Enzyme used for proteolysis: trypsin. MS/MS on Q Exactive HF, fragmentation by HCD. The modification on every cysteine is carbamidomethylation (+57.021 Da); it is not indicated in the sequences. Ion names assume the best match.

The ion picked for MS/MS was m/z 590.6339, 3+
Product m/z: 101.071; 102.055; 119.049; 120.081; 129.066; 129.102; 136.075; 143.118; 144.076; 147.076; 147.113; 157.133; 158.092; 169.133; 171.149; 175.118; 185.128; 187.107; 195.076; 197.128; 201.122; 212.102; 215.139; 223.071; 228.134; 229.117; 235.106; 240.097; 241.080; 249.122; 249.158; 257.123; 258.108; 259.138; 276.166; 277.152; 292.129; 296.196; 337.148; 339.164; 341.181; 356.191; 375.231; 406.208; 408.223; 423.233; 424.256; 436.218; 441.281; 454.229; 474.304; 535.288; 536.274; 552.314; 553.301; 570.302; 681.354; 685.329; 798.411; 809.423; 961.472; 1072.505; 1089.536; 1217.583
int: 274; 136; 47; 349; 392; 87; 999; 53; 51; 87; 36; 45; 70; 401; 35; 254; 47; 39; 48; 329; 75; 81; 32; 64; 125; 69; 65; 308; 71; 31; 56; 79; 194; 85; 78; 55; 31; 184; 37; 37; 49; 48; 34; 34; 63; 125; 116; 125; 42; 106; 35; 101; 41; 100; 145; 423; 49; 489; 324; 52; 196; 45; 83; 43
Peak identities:
175.12 y1
276.17 y2
423.23 y3
570.30 y4
685.33 y5
798.41 y6
961.47 y7
1089.54 y8
1217.58 y9
258.11 b2
454.23 b4
553.30 b5
681.35 b6
809.42 b7
158.09 y1-NH3
259.14 y2-NH3
406.21 y3-NH3
1072.51 y8-NH3
240.10 b2-H2O
241.08 b2-NH3
337.15 b3-H2O
436.22 b4-H2O
535.29 b5-H2O
536.27 b5-NH3
102.06 a1
169.13 internal-PV-CO
197.13 internal-PV
201.12 internal-LD-CO
228.13 internal-VQ
229.12 internal-LD
249.12 internal-FT
249.16 internal-YL-CO
257.12 internal-QQ
277.15 internal-YL
292.13 internal-QY
296.20 internal-PVV
356.19 internal-VQQ
424.26 internal-QPVV
552.31 internal-PVVQQ
101.07 imm Q
120.08 imm F
136.08 imm Y
Sequence: EQPVVQQYLDFFTR
Estimated probability: 99%
PTMs: none
Molecular formula: C82H120N20O24
Calculated mass: 1768.8784 Da
Precursor error: +0.8 ppm
Backbone bonds with an ion: 11 of 13